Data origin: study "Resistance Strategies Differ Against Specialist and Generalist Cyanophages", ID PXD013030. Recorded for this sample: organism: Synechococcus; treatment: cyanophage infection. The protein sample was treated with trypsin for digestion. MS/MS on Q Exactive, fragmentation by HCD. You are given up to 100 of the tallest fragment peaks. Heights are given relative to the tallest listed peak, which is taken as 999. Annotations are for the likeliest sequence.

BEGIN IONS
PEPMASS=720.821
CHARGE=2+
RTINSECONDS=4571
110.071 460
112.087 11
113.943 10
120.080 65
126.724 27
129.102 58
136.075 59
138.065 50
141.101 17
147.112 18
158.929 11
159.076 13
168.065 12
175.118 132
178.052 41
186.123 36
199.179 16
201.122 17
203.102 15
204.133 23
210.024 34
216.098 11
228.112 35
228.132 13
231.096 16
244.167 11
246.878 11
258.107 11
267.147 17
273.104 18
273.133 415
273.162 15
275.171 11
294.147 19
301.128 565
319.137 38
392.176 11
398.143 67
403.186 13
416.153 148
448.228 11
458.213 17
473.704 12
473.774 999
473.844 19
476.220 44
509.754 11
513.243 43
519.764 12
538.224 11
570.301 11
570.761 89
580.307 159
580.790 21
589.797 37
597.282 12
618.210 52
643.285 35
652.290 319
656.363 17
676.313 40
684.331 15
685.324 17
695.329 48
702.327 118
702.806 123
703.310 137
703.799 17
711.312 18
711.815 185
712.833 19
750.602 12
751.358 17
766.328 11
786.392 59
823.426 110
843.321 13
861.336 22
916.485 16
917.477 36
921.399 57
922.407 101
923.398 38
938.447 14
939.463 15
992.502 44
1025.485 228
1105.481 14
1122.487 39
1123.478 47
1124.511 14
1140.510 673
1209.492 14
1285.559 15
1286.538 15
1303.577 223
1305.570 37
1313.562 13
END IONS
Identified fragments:
| m/z | ion |
|---|---|
| 110.071 | immonium H |
| 112.087 | immonium R-NH3 |
| 136.075 | immonium Y |
| 175.118 | y1 |
| 273.133 | a2 |
| 301.128 | b2 |
| 398.143 | b3-H2O |
| 416.153 | b3 |
| 513.243 | y8++ |
| 570.761 | y9++ |
| 580.307 | y4 |
| 618.210 | b5 |
| 643.285 | y10-H2O++ |
| 652.290 | y10++ |
| 695.329 | y5 |
| 711.815 | precursor-H2O++ |
| 823.426 | y6 |
| 843.321 | b7-H2O |
| 861.336 | b7 |
| 938.447 | y7 |
| 1025.485 | y8 |
| 1122.487 | y9-H2O |
| 1123.478 | y9-NH3 |
| 1140.510 | y9 |
| 1285.559 | y10-H2O |
| 1286.538 | y10-NH3 |
| 1303.577 | y10 |
Best hit: HYN[Deamidated]SDKDLYER
Estimated probability: 99%
Chemical formula: C62H89N17O23 | Explained intensity: 59% | Bond coverage: 8 of 10 | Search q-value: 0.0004 | Neutral mass: 1439.627 Da | Order taken from the database: L8-E10